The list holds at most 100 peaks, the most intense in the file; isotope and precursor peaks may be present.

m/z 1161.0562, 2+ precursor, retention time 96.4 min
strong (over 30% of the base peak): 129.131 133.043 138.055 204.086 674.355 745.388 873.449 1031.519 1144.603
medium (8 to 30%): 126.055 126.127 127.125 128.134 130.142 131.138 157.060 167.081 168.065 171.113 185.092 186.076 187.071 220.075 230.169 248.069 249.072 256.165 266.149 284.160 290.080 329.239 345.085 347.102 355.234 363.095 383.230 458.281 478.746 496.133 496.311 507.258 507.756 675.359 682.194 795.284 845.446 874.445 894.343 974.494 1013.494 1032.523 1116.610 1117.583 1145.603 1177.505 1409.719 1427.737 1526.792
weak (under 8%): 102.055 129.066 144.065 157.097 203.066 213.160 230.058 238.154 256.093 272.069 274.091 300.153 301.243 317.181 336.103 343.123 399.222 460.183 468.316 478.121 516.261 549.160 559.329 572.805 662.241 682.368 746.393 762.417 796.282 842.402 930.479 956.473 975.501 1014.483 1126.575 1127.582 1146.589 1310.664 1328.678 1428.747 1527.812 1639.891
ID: (tmt)-VETDAQTGLPSVVLGEC(cam)SDD
Probability correct: 99%
Modifications: a TMT 6/10/11-plex tag on the N-terminus and carbamidomethylation on C17
Formula: C93[13C]4H158N23[15N]O39S
Calculated monoisotopic mass: 2320.0943 Da
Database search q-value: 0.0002
Precursor neutral mass: 2320.098 Da
Order taken from the database: P10-S11, G15-E16, S18-D20
Ions assigned: 336.10 (y3 +SDD), 496.13 (y4 +C(cam)), 682.19 (y6 +GE), 795.28 (y7 +L), 894.34 (y8 +V), 1177.51 (y11 +PSV), 329.24 (b1 +(tmt)-V), 458.28 (b2 +E), 559.33 (b3 +T), 674.36 (b4 +D), 745.39 (b5 +A), 873.45 (b6 +Q), 974.49 (b7 +T), 1031.52 (b8 +G), 1144.60 (b9 +L), 1328.68 (b11 +PS), 1427.74 (b12 +V), 1639.89 (b14 +VL), 478.12 (y4-H2O), 956.47 (b7-H2O), 1013.49 (b8-H2O), 1014.48 (b8-NH3), 1126.58 (b9-H2O), 1310.66 (b11-H2O), 1409.72 (b12-H2O), 301.24 (a1), 1116.61 (a9), 157.10 (internal PS-CO), 167.08 (internal PS-H2O), 171.11 (internal GL), 185.09 (internal PS), 187.07 (internal DA), 203.07 (internal SD), 213.16 (internal VL), 220.08 (internal C(cam)S-CO), 230.06 (internal C(cam)S-H2O), 248.07 (internal C(cam)S), 266.15 (internal PSV-H2O), 272.07 (internal EC(cam)-H2O), 284.16 (internal PSV), 290.08 (internal EC(cam)), 300.15 (internal LGE), 345.09 (internal C(cam)SD-H2O), 347.10 (internal GEC(cam)), 363.10 (internal C(cam)SD), 383.23 (internal PSVV), 399.22 (internal VLGE), 460.18 (internal LGEC(cam)), 496.31 (internal PSVVL), 102.06 (immonium E), 133.04 (immonium C(cam)), 230.17 (tag ion), 126.13 (tag reporter), 127.13 (tag reporter), 128.13 (tag reporter), 129.13 (tag reporter), 130.14 (tag reporter), 131.14 (tag reporter), 675.36 (b4 M+1), 746.39 (b5 M+1), 796.28 (y7 M+1), 874.45 (b6 M+1), 975.50 (b7 M+1), 1032.52 (b8 M+1), 1127.58 (b9-H2O M+1), 1145.60 (b9 M+1), 1428.75 (b12 M+1)

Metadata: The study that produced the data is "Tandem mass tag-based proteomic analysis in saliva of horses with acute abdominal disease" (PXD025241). Sample: Equus caballus. The sample: material: saliva; mixed conditions: acute abdominal disease and healthy horses with pooled internal standard. Protease for the digest: trypsin. Instrument of acquisition: Q Exactive Plus.